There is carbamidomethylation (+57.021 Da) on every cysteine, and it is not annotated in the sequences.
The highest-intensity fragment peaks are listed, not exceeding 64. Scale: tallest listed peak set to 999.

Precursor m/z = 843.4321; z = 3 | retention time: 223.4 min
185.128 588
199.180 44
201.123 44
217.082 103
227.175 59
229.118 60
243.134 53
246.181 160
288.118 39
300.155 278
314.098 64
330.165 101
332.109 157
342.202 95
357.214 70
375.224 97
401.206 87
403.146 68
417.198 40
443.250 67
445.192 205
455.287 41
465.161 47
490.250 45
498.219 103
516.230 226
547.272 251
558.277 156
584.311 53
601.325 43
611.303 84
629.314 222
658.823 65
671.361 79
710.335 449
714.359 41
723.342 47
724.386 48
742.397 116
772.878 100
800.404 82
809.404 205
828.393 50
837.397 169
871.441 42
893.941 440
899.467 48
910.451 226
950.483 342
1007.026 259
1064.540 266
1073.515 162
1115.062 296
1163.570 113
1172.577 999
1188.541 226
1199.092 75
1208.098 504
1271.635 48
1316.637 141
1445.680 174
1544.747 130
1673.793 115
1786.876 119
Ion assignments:
y2 246.181
y3 375.224
y4 490.250
y5 547.272
y6 710.335
y7 809.404
y8 910.451
y9 1073.515
y10 1188.541
y11 1316.637
y11++ 658.823
y12 1445.680
y12++ 723.342
y13 1544.747
y13++ 772.878
y14 1673.793
y14++ 837.397
y15 1786.876
y15++ 893.941
y16++ 950.483
y17++ 1007.026
y18++ 1064.540
y19++ 1115.062
y20++ 1172.577
y21++ 1208.098
b2 185.128
b3 300.155
b4 401.206
b5 516.230
b6 629.314
b7 742.397
y3-H2O 357.214
y14-H2O++ 828.393
y20-H2O++ 1163.570
y21-H2O++ 1199.092
b5-H2O 498.219
b6-H2O 611.303
b7-H2O 724.386
LI-CO internal 199.180
TV internal 201.123
DT internal 217.082
LI internal 227.175
DL internal 229.118
LE internal 243.134
ADT internal 288.118
DTD-H2O internal 314.098
TDL internal 330.165
DTD internal 332.109
DLI internal 342.202
ADTD internal 403.146
TDLI internal 443.250
DTDL internal 445.192
DLIL internal 455.287
YGDE internal 465.161
Candidates, best first: {"LADTDLILEVEKDYTVYGDEVK": "99%"}
Modifications: none | Theoretical neutral mass: 2527.2581 Da | Explained intensity: 94% | Bonds covered: 20 of 21 | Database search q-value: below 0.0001 | Observed mass: 2527.274 Da | Order taken from the database: V21-K22

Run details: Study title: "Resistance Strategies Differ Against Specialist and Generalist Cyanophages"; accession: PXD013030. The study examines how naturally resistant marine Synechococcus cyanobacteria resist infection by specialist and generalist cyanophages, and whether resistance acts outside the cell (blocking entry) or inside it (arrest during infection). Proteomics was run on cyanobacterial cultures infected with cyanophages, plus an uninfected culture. Sample details: organism: Synechococcus; treatment: cyanophage infection. Proteolysis: trypsin. Note that the data were acquired on Q Exactive with HCD fragmentation.